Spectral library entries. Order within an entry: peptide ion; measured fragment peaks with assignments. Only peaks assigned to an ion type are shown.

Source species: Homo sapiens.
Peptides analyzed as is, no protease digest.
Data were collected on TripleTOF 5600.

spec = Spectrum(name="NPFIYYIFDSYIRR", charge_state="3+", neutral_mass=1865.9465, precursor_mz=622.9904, peaks={
    136.075: (10.6, "Imm-Y"),
    341.161: (14.1, "b3-H2O"),
    359.171: (11.6, "b3"),
    478.753: (12.2, "y7 2+"),
    535.295: (18.7, "y8 2+"),
    677.366: (19.7, "y5-NH3"),
    694.398: (31.4, "y5"),
    698.364: (93.9, "y10 2+"),
    754.902: (54.6, "y11 2+"),
    792.403: (13.7, "y6-NH3"),
    828.432: (42.2, "y12 2+"),
    939.480: (29.4, "y7-NH3"),
    1378.653: (8.2, "y10-NH3"),
    1395.693: (100.0, "y10"),
    1508.753: (51.2, "y11"),
    1655.893: (53.3, "y12"),
    1752.929: (27.3, "y13")
})
Match confidence: high, 99%

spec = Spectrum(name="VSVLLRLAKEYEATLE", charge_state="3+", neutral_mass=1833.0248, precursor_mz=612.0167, peaks={
    136.077: (14.7, "Imm-Y"),
    148.063: (44.3, "y1"),
    159.109: (24.7, "a2"),
    261.148: (20.8, "y2"),
    268.168: (22.2, "b3-H2O"),
    668.449: (16.8, "b6"),
    736.951: (12.7, "b13 2+"),
    753.538: (19.1, "a7"),
    778.445: (100.0, "b14-H2O 2+"),
    781.534: (20.0, "b7"),
    787.448: (58.1, "b14 2+"),
    834.996: (20.3, "b15-H2O 2+"),
    843.983: (19.8, "b15 2+"),
    852.572: (72.7, "b8"),
    867.994: (19.9, "y15 2+"),
    980.674: (27.7, "b9"),
    1109.744: (14.4, "b10"),
    1272.738: (15.2, "b11"),
    1472.889: (40.5, "b13"),
    1548.842: (37.5, "y13"),
    1555.900: (58.0, "b14-H2O"),
    1573.934: (50.0, "b14"),
    1686.972: (25.8, "b15"),
    1734.942: (26.2, "y15"),
    1834.023: (35.8, "prec")
})
Match confidence: high, 99%

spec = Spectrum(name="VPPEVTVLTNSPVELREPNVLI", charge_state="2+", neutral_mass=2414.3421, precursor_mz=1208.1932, peaks={
    169.132: (31.8, "a2"),
    197.128: (27.5, "b2"),
    311.169: (8.7, "int. PNV"),
    324.154: (71.7, "int. PPE"),
    326.166: (39.3, "int. PEV"),
    395.230: (22.7, "a4"),
    423.222: (100.0, "b4"),
    427.224: (9.5, "int. PEVT"),
    494.295: (10.6, "a5"),
    522.300: (24.8, "b5"),
    524.266: (41.8, "int. PPEVT"),
    595.341: (20.3, "a6"),
    595.355: (17.0, "int. PVELR"),
    605.325: (35.8, "b6-H2O"),
    623.334: (38.2, "b6"),
    704.402: (11.5, "b7-H2O"),
    722.399: (15.5, "b7"),
    835.502: (11.8, "b8"),
    840.495: (15.2, "y7"),
    953.579: (19.0, "y8"),
    1050.578: (9.1, "b10"),
    1082.616: (9.4, "y9"),
    1137.619: (9.8, "b11"),
    1158.642: (38.1, "y21 2+"),
    1278.738: (14.7, "y11"),
    1365.774: (22.6, "y12"),
    1479.824: (30.9, "y13")
})
Match confidence: high, 99%

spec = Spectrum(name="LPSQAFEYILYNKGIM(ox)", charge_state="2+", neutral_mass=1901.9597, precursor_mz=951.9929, peaks={
    120.081: (79.8, "Imm-F"),
    136.077: (91.8, "Imm-Y"),
    166.056: (51.2, "y1"),
    426.225: (52.2, "b4"),
    464.255: (73.5, "y4"),
    578.294: (53.6, "y5"),
    741.358: (100.0, "y6"),
    773.398: (57.8, "b7"),
    854.445: (78.6, "y7"),
    908.467: (39.9, "a8"),
    936.436: (47.5, "b8"),
    967.535: (86.8, "y8"),
    1049.537: (62.4, "b9"),
    1066.605: (50.4, "y9-CH4SO"),
    1162.616: (75.5, "b10"),
    1259.674: (52.9, "y10"),
    1325.722: (47.6, "b11"),
    1406.724: (39.9, "y11"),
    1477.774: (40.8, "y12")
})
Match confidence: high, 99%

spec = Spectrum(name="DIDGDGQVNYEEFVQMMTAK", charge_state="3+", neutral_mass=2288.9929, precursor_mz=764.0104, peaks={
    120.079: (28.2, "Imm-F"),
    201.119: (100.0, "a2"),
    218.146: (27.8, "y2"),
    229.117: (22.5, "b2"),
    319.197: (59.0, "y3"),
    344.147: (19.0, "b3"),
    359.176: (20.5, "int. VQM"),
    450.242: (16.9, "y4"),
    555.221: (24.4, "b6-H2O"),
    581.279: (70.8, "y5"),
    683.259: (18.8, "b7-H2O"),
    691.330: (64.6, "y6-H2O"),
    692.319: (17.5, "y6-NH3"),
    701.253: (17.6, "b7"),
    709.334: (38.9, "y6"),
    782.344: (20.4, "b8-H2O"),
    800.351: (19.1, "b8"),
    808.405: (26.7, "y7"),
    850.418: (17.5, "y14-H2O 2+"),
    914.402: (20.9, "b9"),
    938.449: (28.2, "y8-NH3"),
    955.477: (56.7, "y8"),
    1084.521: (38.0, "y9"),
    1213.574: (55.6, "y10"),
    1317.565: (16.5, "b12-H2O"),
    1335.573: (38.7, "b12"),
    1376.581: (24.9, "y11"),
    1490.660: (32.7, "y12")
})
Match confidence: high, 99%